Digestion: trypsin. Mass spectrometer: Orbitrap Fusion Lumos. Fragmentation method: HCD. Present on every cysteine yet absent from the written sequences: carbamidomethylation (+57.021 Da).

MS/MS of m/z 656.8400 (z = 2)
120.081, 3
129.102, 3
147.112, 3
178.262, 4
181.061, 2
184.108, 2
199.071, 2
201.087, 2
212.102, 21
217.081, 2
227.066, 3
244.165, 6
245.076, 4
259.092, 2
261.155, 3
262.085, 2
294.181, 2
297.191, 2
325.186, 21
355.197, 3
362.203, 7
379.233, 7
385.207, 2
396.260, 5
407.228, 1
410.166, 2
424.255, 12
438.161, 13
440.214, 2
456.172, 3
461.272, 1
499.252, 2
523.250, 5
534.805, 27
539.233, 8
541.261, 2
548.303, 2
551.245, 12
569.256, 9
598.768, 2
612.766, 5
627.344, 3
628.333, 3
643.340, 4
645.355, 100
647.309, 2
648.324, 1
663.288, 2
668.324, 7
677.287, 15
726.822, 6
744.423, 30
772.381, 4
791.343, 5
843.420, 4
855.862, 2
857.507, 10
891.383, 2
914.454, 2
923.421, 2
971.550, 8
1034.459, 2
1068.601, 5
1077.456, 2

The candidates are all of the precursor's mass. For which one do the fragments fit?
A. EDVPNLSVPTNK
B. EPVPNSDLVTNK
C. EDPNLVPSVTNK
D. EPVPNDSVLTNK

Result: C, EDPNLVPSVTNK.

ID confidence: near certain, 99%
Explained peaks:
mz,ion
147.112,y1
261.155,y2
362.203,y3
461.272,y4
548.303,y5
645.355,y6
744.423,y7
857.507,y8
971.550,y9
1068.601,y10
534.805,y10^2
245.076,b2
456.172,b4
569.256,b5
668.324,b6
129.102,y1-H2O
627.344,y6-H2O
628.333,y6-NH3
227.066,b2-H2O
438.161,b4-H2O
551.245,b5-H2O
217.081,a2
541.261,a5
648.324,prec-NH3^2
184.108,PN-CO internal
212.102,PN internal
325.186,PNL internal
385.207,PSVT internal
424.255,PNLV internal
440.214,DPNL internal
499.252,PSVTN internal
Looks chimeric with: RPSPHDEEEFEVEEAAEAQAEPK, charge 4, m/z 656.80; its peaks: y2 244.165, y6 643.340, y7 772.381, y8 843.420, y9 914.454, b9 1077.456